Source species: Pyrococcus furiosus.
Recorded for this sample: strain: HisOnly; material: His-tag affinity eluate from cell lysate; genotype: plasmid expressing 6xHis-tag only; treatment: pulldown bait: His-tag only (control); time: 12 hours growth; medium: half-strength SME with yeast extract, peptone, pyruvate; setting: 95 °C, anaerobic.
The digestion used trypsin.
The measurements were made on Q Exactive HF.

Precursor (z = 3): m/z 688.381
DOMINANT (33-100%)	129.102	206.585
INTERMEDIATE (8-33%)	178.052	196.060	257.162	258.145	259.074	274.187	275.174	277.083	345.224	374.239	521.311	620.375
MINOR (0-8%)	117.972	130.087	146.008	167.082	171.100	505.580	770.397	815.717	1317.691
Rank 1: EM[+15.9949]VEKIKEVGANVVFVQK
Probability: 0.90
Mods: oxidation on M2
Matched intensity: 41%
Cleavages seen: 5 of 17
From protein: Thermosome subunit (PFDSM3638_09940, A0A5C0XS07)
Protein positions: 278-295
Neutral mass: 2062.121 Da
Matched peaks:
- y1-18, 129.10
- y1-17, 130.09
- y2-18, 257.16
- y2-17, 258.15
- b2-18, 259.07
- y2, 275.17
- b2, 277.08
- y3, 374.24
- y4, 521.31
- y5, 620.38